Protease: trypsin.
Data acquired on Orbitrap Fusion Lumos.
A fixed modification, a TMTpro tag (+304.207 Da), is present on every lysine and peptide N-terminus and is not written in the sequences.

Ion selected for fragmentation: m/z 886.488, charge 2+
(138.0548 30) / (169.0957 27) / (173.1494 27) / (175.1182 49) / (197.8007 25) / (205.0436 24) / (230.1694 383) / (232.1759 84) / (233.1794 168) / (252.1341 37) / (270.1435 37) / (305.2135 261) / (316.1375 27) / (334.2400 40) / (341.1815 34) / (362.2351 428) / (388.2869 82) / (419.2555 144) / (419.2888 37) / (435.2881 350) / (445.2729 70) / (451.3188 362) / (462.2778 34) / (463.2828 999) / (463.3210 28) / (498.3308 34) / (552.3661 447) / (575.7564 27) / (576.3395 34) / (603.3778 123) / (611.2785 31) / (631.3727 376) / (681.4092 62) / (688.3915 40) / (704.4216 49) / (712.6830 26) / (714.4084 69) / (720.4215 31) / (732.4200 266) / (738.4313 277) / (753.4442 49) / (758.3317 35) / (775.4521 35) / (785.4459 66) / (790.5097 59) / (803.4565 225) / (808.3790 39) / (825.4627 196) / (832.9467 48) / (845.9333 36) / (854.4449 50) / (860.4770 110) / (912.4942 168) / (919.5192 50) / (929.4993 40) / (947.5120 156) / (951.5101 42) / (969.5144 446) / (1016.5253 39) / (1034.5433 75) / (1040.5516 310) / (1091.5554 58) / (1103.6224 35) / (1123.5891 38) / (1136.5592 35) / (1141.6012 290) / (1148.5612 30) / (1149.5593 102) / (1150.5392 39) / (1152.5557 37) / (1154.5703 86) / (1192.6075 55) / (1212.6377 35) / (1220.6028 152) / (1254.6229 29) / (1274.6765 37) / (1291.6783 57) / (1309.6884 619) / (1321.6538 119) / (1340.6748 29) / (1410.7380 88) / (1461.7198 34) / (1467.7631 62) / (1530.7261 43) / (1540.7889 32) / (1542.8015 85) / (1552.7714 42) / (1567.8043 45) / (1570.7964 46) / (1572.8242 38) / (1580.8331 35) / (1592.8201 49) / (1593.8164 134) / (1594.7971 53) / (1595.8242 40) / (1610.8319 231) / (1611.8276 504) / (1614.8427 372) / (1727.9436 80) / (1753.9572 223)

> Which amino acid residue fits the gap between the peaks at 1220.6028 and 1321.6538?
The gap comes to 101.0510. The residue that fits is threonine (T), residue mass 101.0477.

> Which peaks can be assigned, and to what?
ion	m/z
y1 +K	451.3188
y2 +T	552.3661
y3 +E	681.4092
y4 +G	738.4313
y5 +S	825.4627
y6 +S	912.4942
y7 +G	969.5144
y8 +A	1040.5516
y9 +T	1141.6012
y10 +A	1212.6377
y11 +P	1309.6884
y12 +T	1410.7380
b1 +G	362.2351
b2 +T	463.2828
b4 +PA	631.3727
b5 +T	732.4200
b6 +A	803.4565
b7 +G	860.4770
b8 +S	947.5120
b9 +S	1034.5433
b10 +G	1091.5554
b11 +E	1220.6028
b12 +T	1321.6538
y4-18	720.4215
y7-18	951.5101
y9-18	1123.5891
y11-18	1291.6783
b2-18	445.2729
b5-18	714.4084
b6-18	785.4459
b8-18	929.4993
b9-18	1016.5253
a1	334.2400
a2	435.2881
a4	603.3778
a5	704.4216
a8	919.5192
a11	1192.6075
int(PA)	169.0957
int(TPA-18)	252.1341
int(TPA)	270.1435
int(PATA)	341.1815
intact tag	305.2135

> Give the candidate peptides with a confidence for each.
GTPATAGSSGETK, 99%

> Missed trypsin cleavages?
It has none.

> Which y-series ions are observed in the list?
y1, y2, y3, y4, y5, y6, y7, y8, y9, y10, y11 and y12.

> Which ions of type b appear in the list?
b1, b2, b4, b5, b6, b7, b8, b9, b10, b11 and b12.